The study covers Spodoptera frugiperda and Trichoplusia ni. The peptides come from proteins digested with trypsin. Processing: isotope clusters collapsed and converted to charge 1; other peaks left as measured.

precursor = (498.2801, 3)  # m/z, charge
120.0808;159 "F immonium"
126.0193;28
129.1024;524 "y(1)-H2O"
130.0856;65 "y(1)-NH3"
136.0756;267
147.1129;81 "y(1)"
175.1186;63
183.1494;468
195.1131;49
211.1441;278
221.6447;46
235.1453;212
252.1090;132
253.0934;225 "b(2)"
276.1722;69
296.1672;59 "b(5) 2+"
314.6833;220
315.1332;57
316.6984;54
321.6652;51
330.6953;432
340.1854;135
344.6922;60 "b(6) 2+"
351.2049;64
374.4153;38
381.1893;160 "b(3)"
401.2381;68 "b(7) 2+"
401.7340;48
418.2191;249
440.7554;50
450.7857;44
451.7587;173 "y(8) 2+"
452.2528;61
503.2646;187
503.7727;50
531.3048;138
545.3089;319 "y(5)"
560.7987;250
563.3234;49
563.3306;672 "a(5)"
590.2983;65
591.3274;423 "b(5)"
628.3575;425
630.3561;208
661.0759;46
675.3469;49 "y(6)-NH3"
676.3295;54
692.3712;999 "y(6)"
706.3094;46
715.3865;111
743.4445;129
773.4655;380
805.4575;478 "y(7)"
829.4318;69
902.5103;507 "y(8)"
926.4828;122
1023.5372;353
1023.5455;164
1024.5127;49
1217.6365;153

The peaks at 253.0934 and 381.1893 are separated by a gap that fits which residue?
The step is 128.0959; lysine (K) has residue mass 128.0950 and matches it.

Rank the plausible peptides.
HDKPLPLFGNNLK (prob. 0.99)

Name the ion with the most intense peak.
m/z: 692.3712 | Ion: y(6) | Description: the last 6 residues (FGNNLK), charge 1+

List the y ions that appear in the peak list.
y1, y5, y6, y7 and y8.